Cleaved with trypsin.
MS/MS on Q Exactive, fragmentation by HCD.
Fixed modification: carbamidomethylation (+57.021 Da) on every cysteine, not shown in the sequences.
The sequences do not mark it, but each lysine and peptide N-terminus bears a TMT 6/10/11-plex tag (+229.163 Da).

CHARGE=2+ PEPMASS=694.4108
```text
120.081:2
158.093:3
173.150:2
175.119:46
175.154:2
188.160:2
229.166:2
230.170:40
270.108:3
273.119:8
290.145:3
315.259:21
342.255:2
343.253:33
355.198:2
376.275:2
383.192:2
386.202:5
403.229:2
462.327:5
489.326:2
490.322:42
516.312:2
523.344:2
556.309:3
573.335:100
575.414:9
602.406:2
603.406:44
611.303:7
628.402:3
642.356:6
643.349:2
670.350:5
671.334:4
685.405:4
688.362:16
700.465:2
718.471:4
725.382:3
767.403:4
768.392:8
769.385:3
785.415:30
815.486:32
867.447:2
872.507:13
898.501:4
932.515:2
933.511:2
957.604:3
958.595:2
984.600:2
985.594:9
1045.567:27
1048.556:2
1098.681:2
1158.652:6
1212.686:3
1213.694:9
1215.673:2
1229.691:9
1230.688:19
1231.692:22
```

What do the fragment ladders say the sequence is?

Precursor: m/z 694.4108; charge: 2+; neutral mass: 1386.807 Da.

y ladder, read from the C-terminal end, beginning with water plus a proton (19.018):
y1 175.119: +156.101 = R
y2 290.145: +115.026 = D
y3 403.229: +113.084 = L/I
y4 516.312: +113.083 = L/I
y5 573.335: +57.023 = G
y6 688.362: +115.027 = D
y7 785.415: +97.053 = P
y8 898.501: +113.086 = L/I
y9 1045.567: +147.066 = F
MH+ - last y ion: 342.25 = L/I with the terminal +229.16

The b-ion series, read from the N-terminus, with a start of 1.007 (one proton):
b1 343.253: +342.246 = L/I with the terminal +229.16
b2 490.322: +147.069 = F
b3 603.406: +113.084 = L/I
b4 700.465: +97.059 = P
b5 815.486: +115.021 = D
b6 872.507: +57.021 = G
b7 985.594: +113.087 = L/I
b8 1098.681: +113.087 = L/I
b9 1213.694: +115.013 = D
From the last b ion up to MH+ less water: 156.11 = R

The sequence assigned to this spectrum is IFLPDGLLDR, and its computed mass is 1386.807 Da. The masses do not tell L from I, so that choice is not read from the ladders.

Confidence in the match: 0.99
Peaks accounted for:
- 120.081: immonium F
- 158.093: y1-NH3
- 175.119: y1
- 230.170: cleaved tag
- 270.108: PDG internal
- 273.119: y2-NH3
- 290.145: y2
- 315.259: a1
- 343.253: b1
- 383.192: LPDG internal
- 386.202: y3-NH3
- 403.229: y3
- 462.327: a2
- 490.322: b2
- 516.312: y4
- 556.309: y5-NH3
- 573.335: y5
- 575.414: a3
- 603.406: b3
- 611.303: PDGLLD internal
- 670.350: y6-H2O
- 671.334: y6-NH3
- 685.405: p-H2O^2+
- 688.362: y6
- 700.465: b4
- 767.403: y7-H2O
- 768.392: y7-NH3
- 785.415: y7
- 815.486: b5
- 872.507: b6
- 898.501: y8
- 985.594: b7
- 1045.567: y9
- 1098.681: b8
- 1213.694: b9